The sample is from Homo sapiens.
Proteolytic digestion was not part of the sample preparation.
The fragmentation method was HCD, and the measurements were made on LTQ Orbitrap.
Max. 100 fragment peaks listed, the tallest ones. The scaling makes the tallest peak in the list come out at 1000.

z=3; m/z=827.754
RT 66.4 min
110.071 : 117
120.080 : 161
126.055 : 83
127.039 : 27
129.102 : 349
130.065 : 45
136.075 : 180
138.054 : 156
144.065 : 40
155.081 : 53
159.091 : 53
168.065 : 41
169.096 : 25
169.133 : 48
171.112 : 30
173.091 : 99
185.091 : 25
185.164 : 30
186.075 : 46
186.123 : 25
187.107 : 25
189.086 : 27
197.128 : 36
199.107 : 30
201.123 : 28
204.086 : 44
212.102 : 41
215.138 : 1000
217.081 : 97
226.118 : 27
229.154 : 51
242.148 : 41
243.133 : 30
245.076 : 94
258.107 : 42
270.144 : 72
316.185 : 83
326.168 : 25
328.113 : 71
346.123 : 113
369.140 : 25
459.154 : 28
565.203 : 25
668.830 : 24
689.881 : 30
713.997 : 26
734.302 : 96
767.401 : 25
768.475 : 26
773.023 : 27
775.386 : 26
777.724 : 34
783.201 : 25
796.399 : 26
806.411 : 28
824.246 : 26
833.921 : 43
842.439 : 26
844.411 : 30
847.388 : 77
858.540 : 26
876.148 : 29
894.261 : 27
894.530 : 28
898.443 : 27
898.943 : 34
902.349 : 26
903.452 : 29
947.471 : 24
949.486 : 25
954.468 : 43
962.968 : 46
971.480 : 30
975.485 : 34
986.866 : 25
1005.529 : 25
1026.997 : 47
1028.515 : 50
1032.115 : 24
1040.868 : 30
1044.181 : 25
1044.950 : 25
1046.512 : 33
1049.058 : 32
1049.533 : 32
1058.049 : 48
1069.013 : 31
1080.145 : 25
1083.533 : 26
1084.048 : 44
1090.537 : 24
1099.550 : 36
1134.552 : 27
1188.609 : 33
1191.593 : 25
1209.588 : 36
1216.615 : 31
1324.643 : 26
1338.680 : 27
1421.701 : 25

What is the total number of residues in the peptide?
The peptide has 21 residues.

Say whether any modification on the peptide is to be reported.
No, nothing to report.

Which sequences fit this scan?
DETMKELKAYKSELEEQLTPV
Conf.: 99%
Also possible: -

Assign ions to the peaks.
136.075 -> imm. Y, 171.112 -> internal TP-CO, 197.128 -> y2-H2O, 199.107 -> internal TP, 215.138 -> y2, 217.081 -> a2, 242.148 -> internal QL, 243.133 -> internal EL, 245.076 -> b2, 258.107 -> internal EQ, 316.185 -> y3, 328.113 -> b3-H2O, 346.123 -> b3, 459.154 -> b4-H2O, 734.302 -> b6, 833.921 -> b14^2, 847.388 -> b7, 898.443 -> b15^2, 898.943 -> b15^2 M+1, 954.468 -> b16-NH3^2, 962.968 -> b16^2, 975.485 -> b8, 1026.997 -> b17^2, 1028.515 -> b9-H2O, 1046.512 -> b9, 1083.533 -> b18^2, 1191.593 -> b10-H2O, 1209.588 -> b10

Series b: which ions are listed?
b2, b3, b6, b7, b8, b9, b10, b14, b15, b16, b17 and b18.

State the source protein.
Apolipoprotein E (APOE, P02649), residues 83 to 103.

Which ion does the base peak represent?
The peak at m/z 215.138 is assigned to y2, which represents the last 2 residues (PV), charge 1+.

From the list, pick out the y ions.
y2 and y3.